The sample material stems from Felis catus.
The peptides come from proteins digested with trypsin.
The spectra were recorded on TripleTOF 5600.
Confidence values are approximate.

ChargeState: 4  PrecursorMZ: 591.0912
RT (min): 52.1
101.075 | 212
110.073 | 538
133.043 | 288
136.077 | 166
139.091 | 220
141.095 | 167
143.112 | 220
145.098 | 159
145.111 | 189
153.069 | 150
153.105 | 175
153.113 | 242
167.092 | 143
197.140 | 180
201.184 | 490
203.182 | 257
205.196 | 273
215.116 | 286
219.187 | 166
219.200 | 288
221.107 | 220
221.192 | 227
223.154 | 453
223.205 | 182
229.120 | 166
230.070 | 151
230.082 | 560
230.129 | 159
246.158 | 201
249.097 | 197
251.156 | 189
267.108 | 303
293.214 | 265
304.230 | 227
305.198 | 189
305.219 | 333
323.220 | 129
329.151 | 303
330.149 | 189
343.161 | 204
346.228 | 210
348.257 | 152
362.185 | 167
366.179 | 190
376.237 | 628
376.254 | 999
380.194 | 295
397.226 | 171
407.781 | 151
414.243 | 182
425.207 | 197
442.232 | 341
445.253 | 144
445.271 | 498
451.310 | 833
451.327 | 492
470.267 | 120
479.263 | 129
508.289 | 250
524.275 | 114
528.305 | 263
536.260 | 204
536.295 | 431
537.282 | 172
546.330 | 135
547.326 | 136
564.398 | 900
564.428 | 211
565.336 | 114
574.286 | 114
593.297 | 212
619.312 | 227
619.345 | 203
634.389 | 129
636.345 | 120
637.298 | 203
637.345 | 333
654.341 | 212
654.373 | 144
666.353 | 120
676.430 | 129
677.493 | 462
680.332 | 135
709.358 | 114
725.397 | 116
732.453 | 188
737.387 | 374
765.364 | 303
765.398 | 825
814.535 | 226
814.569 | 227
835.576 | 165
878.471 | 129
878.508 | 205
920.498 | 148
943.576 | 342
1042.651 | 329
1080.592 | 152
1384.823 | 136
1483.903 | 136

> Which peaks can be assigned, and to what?
110.073  Imm-H
133.043  Imm-C(cam)
343.161  int. DNL
348.257  a1
362.185  int. EHI-H2O
366.179  int. VEH
376.254  b1
380.194  int. EHI
407.781  y4(2+)
442.232  int. LVDN
451.310  y1
479.263  int. LVEH
508.289  a2
564.398  y2
619.312  b3-H2O
677.493  y3
765.398  b4
814.535  y4
878.471  b5
943.576  y5
1042.651  y6
1384.823  y9
1483.903  y10

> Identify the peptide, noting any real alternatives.
(itraq8)-AC(cam)TQLVDNLVEHILK(itraq8) (confident, 99%)

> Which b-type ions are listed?
b1, b4 and b5.

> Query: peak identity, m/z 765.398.
The identity of the m/z 765.398 peak is b4: the first 4 residues (ACTQ), charge 1+.